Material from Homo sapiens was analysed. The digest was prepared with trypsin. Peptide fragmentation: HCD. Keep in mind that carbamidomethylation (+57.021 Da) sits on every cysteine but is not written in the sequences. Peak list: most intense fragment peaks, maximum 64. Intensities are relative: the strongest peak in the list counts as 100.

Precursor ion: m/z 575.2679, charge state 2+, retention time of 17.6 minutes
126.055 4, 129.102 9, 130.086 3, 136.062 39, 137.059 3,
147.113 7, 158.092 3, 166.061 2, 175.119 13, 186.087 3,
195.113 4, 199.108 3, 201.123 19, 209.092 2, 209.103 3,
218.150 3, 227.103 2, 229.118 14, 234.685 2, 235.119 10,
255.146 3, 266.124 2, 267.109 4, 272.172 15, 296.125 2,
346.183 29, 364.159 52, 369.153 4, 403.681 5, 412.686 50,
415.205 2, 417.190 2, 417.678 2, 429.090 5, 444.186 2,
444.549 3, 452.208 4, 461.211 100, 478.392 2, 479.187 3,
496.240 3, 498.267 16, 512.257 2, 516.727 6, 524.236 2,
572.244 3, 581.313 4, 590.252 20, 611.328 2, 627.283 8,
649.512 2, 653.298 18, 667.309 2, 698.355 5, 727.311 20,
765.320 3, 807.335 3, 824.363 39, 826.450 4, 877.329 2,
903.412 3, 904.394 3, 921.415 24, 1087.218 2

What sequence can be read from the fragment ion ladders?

The neutral mass is 1148.521 Da for the 2+ precursor at m/z 575.2679.

Reading from the C-terminal end, the y series starts at water plus a proton (19.018):
y1 175.119: +156.101 = R
y3 346.183: +171.064 = tentatively G + N, order unknown
y4 461.211: +115.028 = a mass that would fit D
y5 590.252: +129.041 = E
y6 727.311: +137.059 = H
y7 824.363: +97.052 = P
y8 921.415: +97.052 = P
Interval from the last y ion to the full peptide (MH+): 228.11 = tentatively D + L/I, or E + V, order unknown

Result: (228.11 Da)PPHE(115.028 Da)(171.064 Da)R, incomplete where a mass is shown.

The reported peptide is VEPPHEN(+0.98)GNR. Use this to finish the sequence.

Gap 228.11 -> VE (228.111)
Gap 115.028 -> N(+0.98) (115.027)
Gap 171.064 -> GN (171.064)
The peptide's calculated mass is 1148.521 Da.

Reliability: firm, 98%
Annotation:
175.119  y1
346.183  y3
461.211  y4
590.252  y5
727.311  y6
364.159  y6^2
824.363  y7
412.686  y7^2
921.415  y8
229.118  b2
158.092  y1-NH3
444.186  y4-NH3
572.244  y5-H2O
807.335  y7-NH3
403.681  y7-H2O^2
903.412  y8-H2O
904.394  y8-NH3
452.208  y8-H2O^2
516.727  y9-H2O^2
201.123  a2
195.113  int. PP
199.108  int. EP-CO
209.092  int. EP-H2O
227.103  int. EP
235.119  int. PH
267.109  int. HE
479.187  int. PHEN(+0.98)